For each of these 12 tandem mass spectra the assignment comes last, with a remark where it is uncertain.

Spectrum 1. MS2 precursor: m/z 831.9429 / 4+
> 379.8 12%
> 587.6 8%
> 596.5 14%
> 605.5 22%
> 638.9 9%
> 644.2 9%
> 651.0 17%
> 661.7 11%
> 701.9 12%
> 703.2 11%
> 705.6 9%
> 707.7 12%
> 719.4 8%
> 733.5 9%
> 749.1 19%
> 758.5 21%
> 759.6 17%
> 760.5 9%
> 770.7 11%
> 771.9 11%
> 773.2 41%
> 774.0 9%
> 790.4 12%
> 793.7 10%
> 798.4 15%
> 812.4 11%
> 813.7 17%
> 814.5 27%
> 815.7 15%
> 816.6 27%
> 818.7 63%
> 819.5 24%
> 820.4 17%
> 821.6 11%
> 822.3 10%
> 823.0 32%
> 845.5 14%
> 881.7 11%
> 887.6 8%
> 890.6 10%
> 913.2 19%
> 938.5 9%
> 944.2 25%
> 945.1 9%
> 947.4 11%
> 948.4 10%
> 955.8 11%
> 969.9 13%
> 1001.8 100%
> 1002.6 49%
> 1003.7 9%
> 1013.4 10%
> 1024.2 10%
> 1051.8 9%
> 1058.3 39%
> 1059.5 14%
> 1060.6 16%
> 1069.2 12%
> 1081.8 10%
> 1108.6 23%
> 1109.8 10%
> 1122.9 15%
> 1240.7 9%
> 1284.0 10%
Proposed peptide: no confident match

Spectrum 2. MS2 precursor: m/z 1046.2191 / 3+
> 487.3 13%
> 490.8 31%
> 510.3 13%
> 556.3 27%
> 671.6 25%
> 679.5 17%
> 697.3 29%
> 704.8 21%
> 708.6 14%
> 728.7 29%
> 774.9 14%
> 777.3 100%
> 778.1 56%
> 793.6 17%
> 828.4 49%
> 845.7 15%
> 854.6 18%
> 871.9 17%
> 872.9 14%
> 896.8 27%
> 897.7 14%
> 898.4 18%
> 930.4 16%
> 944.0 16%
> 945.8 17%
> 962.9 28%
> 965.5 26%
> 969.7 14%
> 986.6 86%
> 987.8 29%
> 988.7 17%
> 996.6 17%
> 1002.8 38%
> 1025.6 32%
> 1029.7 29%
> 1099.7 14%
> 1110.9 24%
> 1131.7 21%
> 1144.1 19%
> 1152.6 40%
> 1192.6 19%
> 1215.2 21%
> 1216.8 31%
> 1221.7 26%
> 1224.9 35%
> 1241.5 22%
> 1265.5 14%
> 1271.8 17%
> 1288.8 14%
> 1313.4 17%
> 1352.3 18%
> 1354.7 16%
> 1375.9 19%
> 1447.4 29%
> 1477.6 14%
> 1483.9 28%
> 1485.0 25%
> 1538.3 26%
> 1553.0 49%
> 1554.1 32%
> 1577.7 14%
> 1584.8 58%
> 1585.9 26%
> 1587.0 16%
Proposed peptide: AVKEGLNLAETDELTPQDLINSNPVSAAVK, 90%
Elemental formula: C135H226N36O49
Calculated monoisotopic mass: 3135.6299 Da
Peak labels: y7 = 671.6, y10 +NSN = 986.6, y11 +I = 1099.7, y14^2+ +QDL = 728.7, y15 +P = 1553.0, y15^2+ = 777.3, b10 = 1025.6, b12 +TD = 1241.5, b15 +ELT = 1584.8, b18^2+ +PQD = 962.9, y9-H2O = 854.6, y10-NH3 = 969.7, b9 or b17-H2O^2+ = 896.8, b14 or y28^2+ = 1483.9, y10 M+1 = 987.8, y15 M+1 = 1554.1, b15 M+1 = 1585.9

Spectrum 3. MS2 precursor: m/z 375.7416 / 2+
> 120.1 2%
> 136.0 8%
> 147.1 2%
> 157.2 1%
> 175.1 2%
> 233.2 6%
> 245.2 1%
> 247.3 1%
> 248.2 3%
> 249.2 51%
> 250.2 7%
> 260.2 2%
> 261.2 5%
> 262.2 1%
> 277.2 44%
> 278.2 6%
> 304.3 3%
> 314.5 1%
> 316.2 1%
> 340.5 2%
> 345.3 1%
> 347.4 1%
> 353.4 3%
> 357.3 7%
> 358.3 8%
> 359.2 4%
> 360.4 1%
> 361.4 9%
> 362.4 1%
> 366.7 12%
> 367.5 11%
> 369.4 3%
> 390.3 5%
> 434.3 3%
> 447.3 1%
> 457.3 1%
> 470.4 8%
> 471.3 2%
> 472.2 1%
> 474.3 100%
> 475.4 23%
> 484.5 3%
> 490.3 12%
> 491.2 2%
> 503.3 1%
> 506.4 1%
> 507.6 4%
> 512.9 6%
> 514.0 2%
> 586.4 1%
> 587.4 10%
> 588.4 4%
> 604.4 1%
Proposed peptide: no confident match

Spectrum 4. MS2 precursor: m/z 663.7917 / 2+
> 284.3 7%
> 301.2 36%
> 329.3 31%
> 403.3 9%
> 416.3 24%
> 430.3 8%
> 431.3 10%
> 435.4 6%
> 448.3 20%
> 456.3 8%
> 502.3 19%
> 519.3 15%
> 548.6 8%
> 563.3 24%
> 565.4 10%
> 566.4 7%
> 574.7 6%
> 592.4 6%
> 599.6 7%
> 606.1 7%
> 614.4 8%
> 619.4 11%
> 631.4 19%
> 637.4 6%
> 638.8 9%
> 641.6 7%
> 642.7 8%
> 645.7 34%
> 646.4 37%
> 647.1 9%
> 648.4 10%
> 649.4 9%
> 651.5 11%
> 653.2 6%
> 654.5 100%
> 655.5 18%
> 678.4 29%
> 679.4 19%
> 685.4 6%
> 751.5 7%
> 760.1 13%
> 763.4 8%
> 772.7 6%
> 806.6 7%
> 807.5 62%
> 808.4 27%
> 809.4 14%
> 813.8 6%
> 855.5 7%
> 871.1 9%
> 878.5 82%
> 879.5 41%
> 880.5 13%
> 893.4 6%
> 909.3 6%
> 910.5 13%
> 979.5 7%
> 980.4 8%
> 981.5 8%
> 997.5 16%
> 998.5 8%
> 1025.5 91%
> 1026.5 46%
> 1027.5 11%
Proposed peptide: unknown

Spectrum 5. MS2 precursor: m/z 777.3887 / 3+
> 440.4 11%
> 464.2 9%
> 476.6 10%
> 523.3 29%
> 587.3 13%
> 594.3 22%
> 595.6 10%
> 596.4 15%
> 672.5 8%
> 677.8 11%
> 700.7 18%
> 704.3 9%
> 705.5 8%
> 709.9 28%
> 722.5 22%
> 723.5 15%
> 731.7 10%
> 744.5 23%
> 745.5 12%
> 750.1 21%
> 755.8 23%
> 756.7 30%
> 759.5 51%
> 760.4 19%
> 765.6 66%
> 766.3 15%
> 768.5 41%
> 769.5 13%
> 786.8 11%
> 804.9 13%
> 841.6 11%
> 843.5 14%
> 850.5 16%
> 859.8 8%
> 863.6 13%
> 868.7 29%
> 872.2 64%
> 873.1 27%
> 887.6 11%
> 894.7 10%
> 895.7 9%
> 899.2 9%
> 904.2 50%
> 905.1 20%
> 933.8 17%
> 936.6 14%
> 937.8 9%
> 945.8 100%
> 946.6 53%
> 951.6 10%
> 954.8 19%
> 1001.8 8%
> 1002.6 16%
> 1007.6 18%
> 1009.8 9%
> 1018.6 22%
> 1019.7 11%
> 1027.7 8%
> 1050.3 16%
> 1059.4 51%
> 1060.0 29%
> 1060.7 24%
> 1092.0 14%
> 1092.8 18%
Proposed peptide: no peptide assigned

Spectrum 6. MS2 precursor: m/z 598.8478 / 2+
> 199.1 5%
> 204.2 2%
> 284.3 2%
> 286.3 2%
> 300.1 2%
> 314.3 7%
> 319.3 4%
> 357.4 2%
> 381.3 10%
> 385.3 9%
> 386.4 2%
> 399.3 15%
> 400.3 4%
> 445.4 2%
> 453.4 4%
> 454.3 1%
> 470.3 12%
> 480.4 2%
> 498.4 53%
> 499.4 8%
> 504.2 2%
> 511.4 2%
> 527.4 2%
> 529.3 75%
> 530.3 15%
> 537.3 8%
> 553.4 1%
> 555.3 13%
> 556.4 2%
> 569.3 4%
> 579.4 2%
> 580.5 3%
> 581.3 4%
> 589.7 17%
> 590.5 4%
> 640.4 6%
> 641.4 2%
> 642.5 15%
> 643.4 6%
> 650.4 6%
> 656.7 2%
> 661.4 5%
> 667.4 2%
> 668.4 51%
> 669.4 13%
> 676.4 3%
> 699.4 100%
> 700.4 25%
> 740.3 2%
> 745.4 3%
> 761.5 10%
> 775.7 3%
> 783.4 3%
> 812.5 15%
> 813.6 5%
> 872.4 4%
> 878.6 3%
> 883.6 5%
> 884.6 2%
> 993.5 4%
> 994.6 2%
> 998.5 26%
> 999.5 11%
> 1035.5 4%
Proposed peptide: no reliable match

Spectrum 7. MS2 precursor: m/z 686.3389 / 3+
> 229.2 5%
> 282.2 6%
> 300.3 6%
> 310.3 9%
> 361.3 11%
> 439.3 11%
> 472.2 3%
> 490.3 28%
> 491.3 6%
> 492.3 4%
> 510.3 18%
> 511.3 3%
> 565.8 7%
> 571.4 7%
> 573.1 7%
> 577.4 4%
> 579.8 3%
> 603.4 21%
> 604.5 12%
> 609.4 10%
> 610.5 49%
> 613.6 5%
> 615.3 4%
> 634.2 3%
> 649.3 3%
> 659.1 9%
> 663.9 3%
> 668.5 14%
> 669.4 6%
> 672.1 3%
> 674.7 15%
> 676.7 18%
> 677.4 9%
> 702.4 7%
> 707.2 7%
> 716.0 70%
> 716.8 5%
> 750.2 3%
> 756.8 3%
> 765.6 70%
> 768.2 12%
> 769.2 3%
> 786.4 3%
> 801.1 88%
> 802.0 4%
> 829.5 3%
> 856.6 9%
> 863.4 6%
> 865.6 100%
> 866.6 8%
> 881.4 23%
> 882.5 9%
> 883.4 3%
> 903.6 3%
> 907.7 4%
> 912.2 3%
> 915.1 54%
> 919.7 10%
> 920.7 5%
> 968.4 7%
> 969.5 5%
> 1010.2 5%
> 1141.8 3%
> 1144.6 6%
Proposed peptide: not identified

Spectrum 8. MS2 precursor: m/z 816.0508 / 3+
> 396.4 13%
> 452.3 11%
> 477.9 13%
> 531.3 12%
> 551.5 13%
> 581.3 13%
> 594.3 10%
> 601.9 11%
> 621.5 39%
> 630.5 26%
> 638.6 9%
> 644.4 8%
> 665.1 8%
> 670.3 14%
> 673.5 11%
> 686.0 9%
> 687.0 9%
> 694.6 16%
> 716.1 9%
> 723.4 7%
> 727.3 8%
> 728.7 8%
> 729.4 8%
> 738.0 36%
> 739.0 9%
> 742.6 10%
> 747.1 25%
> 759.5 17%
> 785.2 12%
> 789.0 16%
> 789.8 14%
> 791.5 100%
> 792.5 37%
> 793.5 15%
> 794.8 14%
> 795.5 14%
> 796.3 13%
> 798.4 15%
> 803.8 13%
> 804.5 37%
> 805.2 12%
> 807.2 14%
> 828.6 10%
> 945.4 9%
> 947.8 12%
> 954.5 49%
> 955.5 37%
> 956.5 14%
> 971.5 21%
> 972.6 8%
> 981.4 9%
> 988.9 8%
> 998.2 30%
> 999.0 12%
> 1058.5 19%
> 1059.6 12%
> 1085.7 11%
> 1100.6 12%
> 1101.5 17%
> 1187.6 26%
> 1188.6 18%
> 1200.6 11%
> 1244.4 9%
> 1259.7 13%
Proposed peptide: no peptide assigned

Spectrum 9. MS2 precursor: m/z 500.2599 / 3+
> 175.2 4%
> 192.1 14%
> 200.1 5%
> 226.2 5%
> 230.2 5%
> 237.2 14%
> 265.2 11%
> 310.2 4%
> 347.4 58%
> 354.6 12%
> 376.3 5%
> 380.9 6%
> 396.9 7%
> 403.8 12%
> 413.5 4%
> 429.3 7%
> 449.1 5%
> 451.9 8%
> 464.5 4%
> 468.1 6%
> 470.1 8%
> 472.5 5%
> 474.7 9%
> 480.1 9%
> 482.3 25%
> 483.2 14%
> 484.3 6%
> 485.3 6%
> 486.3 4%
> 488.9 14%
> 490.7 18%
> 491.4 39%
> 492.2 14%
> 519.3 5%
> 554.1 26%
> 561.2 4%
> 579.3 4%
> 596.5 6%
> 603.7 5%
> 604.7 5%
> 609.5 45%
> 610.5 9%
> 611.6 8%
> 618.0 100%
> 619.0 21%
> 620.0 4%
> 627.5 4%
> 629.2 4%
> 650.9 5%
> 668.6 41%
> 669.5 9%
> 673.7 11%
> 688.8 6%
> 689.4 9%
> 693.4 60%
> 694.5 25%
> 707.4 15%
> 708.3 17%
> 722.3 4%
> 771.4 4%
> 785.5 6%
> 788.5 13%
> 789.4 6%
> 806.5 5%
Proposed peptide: no peptide assigned

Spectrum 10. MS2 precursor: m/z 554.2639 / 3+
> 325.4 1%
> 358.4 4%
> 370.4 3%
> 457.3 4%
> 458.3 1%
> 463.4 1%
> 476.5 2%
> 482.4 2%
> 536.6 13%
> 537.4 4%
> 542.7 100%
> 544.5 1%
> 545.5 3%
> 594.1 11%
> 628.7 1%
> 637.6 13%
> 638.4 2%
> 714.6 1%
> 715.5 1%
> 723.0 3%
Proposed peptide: ESGNSDNELPAGTNKK, 90%
Elemental formula: C66H109N21O29
Calculated monoisotopic mass: 1659.7700 Da
Peak labels: y7^2+ = 358.4, y10^2+ +NEL = 536.6, y11^2+ +D = 594.1, y12^2+ +S = 637.6, y14^2+ +GN = 723.0, y14^3+ = 482.4

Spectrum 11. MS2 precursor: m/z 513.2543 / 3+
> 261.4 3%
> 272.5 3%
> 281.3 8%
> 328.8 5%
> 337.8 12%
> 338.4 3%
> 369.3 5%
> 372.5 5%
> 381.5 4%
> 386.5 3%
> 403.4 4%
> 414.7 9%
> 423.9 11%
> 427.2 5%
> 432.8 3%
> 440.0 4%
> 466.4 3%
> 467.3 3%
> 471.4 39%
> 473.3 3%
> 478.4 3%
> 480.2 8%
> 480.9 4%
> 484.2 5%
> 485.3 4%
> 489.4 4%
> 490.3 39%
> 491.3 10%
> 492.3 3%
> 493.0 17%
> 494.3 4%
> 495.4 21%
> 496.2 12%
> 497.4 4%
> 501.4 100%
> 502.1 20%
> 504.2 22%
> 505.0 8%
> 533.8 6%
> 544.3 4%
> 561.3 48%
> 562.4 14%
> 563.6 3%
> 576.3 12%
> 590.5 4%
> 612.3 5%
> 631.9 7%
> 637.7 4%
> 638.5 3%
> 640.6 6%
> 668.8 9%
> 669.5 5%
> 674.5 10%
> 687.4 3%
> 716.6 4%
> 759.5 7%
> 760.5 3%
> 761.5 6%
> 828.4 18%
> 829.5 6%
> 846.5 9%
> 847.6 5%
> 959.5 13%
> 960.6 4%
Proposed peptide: not identified

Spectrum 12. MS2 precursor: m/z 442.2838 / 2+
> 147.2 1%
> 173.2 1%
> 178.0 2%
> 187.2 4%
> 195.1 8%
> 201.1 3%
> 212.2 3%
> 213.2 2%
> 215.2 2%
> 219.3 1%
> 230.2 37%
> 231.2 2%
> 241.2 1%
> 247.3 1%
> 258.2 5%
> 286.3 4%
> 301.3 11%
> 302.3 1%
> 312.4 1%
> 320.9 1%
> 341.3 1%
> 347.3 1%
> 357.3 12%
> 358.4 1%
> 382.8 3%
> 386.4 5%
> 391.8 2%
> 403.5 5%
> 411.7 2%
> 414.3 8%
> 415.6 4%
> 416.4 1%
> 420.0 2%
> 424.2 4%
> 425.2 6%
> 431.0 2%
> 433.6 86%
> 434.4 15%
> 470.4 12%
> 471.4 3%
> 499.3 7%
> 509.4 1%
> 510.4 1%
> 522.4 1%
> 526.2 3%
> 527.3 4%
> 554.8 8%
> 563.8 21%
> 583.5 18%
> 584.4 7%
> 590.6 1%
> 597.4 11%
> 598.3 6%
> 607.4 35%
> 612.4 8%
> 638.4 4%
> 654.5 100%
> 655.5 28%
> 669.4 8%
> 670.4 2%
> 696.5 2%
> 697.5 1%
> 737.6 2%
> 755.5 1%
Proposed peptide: TQAILPLK, 90%
Elemental formula: C41H74N10O11
Calculated monoisotopic mass: 882.5539 Da
Peak labels: y3 +PLK = 357.3, y4 +L = 470.4, y5 +I = 583.5, y6 +A = 654.5, b2 +TQ = 230.2, b3 +A = 301.3, b4 +I = 414.3, b5 +L = 527.3, b2-H2O = 212.2, b6-NH3 = 607.4, prec-H2O^2+ = 433.6, y3 M+1 = 358.4, y4 M+1 = 471.4, y5 M+1 = 584.4, y6 M+1 = 655.5

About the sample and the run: Species in the dataset: Bathymodiolus thermophilus and Bathymodiolus azoricus. Conditions of this sample: material: gill tissue. The peptides result from digestion with trypsin. Expect fragment mass errors of up to 0.5 m/z.